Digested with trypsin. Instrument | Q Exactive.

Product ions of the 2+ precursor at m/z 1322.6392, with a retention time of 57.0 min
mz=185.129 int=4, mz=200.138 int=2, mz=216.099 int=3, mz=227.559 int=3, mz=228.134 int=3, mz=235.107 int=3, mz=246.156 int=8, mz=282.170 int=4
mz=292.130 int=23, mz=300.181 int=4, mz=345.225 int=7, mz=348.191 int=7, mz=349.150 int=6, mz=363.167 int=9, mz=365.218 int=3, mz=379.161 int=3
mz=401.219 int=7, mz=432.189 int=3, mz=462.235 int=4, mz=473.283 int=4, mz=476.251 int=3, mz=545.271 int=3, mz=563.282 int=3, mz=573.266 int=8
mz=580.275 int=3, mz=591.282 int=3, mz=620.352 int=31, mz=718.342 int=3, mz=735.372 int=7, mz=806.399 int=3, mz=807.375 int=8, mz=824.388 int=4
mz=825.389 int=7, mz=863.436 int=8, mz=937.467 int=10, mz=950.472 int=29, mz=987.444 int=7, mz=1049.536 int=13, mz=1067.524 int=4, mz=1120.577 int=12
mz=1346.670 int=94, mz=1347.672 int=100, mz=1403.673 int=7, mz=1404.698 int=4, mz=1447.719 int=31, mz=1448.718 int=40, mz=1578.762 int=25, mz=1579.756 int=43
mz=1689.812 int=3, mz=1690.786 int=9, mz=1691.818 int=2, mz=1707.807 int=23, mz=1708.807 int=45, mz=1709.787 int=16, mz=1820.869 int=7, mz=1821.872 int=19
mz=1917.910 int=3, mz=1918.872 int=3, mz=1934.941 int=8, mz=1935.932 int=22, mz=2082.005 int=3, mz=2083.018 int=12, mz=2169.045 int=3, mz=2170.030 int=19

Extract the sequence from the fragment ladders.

Charge 2+ and m/z 1322.6392 put the neutral mass of the precursor at 2643.264 Da.

y series (read from the C-terminus; start 19.018, water plus a proton):
y2 246.156: +227.138 = a gap that could be A + R, or L/I + N, or Q + V
y3 345.225: +99.069 = V
y4 473.283: +128.058 = Q
y5 620.352: +147.069 = F
y6 735.372: +115.020 = D
y? 863.436: +128.064 = a gap that could be Q, or A + G
y? 950.472: +87.036 = S
y? 1049.536: +99.064 = V
y? 1120.577: +71.041 = A
y? 1346.670: +226.093 = a gap that could be E + P
y? 1447.719: +101.049 = T
y? 1578.762: +131.043 = M
y? 1707.807: +129.045 = E
y? 1934.941: +227.134 = a gap that could be A + R, or L/I + N, or Q + V
y? 2082.005: +147.064 = F
y? 2169.045: +87.040 = S
MH+ exceeds the last y ion by 475.23, corresponding to an unassigned stretch

b ladder as read from the N-terminus, with a proton (1.007) as the base:
b2 185.129: +184.122 = a gap that could be A + L/I
b3 348.191: +163.062 = Y
b4 476.251: +128.060 = Q
b5 563.282: +87.031 = S
b7 824.388: +261.106 = a gap that could be F + N
b8 937.467: +113.079 = L/I

b 824.388 plus y 1934.941 differs from the neutral mass plus two protons by 114.05 = N

Combined: (184.122 Da)YQSFNLEMT(226.093 Da)AVS(128.064 Da)DFQV(227.138 Da). These steps give only the mass of each gap. L is written for L/I.

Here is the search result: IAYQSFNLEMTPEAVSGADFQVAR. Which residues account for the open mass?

Gap 184.122 -> IA (184.121)
Gap 226.093 -> PE (226.095)
Gap 128.064 -> GA (128.059)
Gap 227.138 -> AR (227.138)
The peptide's calculated mass is 2643.264 Da.

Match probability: 99%
Annotation:
b2 185.129
internal-NL-CO 200.138
internal-QS 216.099
internal-NL 228.134
internal-AY 235.107
y2 246.156
internal-YQ 292.130
y3 345.225
b3 348.191
internal-SFN 349.150
internal-AYQ 363.167
internal-YQS 379.161
internal-SFNL 462.235
y4 473.283
b4 476.251
b5-H2O 545.271
b5 563.282
y5 620.352
y6-NH3 718.342
y6 735.372
b7-NH3 807.375
b7 824.388
y8 863.436
b8 937.467
y9 950.472
y10 1049.536
y11 1120.577
y13 1346.670
y13 M+1 1347.672
y14 1447.719
y14 M+1 1448.718
y15 1578.762
y15 M+1 1579.756
y16-H2O 1689.812
y16-NH3 1690.786
y16 1707.807
y16 M+1 1708.807
y17 1820.869
y18-NH3 1917.910
y18 1934.941
y19 2082.005
y20 2169.045